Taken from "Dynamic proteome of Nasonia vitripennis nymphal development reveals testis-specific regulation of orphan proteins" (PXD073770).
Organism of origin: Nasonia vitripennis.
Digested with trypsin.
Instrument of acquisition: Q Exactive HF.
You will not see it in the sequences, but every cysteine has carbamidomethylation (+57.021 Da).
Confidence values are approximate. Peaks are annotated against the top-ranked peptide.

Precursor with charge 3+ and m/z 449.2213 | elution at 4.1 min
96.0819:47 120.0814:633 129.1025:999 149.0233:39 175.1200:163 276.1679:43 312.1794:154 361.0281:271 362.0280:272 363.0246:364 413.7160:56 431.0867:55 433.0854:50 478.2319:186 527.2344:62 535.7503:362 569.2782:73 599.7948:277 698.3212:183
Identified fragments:
175.1200,y1
312.1794,y2
569.2782,y4
698.3212,y5
413.7160,y6++
478.2319,y7++
535.7503,y8++
599.7948,y9++
276.1679,b2
527.2344,y8-NH3++
120.0814,imm(F)
Proposed peptide: FKDEKEQEHR
Confidence: 0.99
Molecular formula: C57H88N18O20
Calculated mass: 1344.6422 Da
Share of listed intensity explained: 51%
From protein: GH18 domain-containing protein (100115837, A0A7M7G1W5)
Protein's organism: Nasonia vitripennis
Order not fixed by the main ion series: Q7-E8